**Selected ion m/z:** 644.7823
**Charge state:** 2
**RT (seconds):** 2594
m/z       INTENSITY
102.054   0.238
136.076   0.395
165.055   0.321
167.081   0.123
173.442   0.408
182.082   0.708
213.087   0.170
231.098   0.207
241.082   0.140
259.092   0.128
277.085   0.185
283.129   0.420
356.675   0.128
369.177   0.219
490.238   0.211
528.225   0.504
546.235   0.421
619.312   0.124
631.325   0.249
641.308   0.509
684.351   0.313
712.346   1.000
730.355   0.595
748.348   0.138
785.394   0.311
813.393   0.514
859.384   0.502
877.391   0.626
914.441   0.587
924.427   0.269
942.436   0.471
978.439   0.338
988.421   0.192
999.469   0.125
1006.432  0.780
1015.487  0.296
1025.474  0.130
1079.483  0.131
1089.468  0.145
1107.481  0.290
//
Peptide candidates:
- EEMRIAM[+15.9949]ETY, high, 99%
Modifications: oxidation on M7; Chemical formula: C53H85N13O20S2; Mass error: +2.0 ppm; Matched intensity: 71%; Bonds covered: 6 of 9; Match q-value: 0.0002; Taxon: Homo sapiens; Measured neutral mass: 1287.550 Da; Order not shown by the fragments: M3-R4, I5-A6
What each peak is:
102.054 → a1
136.076 → immonium Y
182.082 → y1
231.098 → a2
241.082 → b2-H2O
259.092 → b2
277.085 → internal-M[+15.9949]E
283.129 → y2
356.675 → b6-H2O²⁺
528.225 → b4-H2O
546.235 → b4
641.308 → b5-H2O
712.346 → b6-H2O
730.355 → b6
813.393 → b7-CH4SO
859.384 → b7-H2O
877.391 → b7
942.436 → b8-CH4SO
978.439 → a8
988.421 → b8-H2O
1006.432 → b8
1079.483 → a9
1089.468 → b9-H2O
1107.481 → b9

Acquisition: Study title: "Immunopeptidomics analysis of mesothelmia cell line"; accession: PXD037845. Sample organism: Homo sapiens. These peptides were analyzed without prior protease digestion. Instrument of acquisition: Orbitrap Fusion.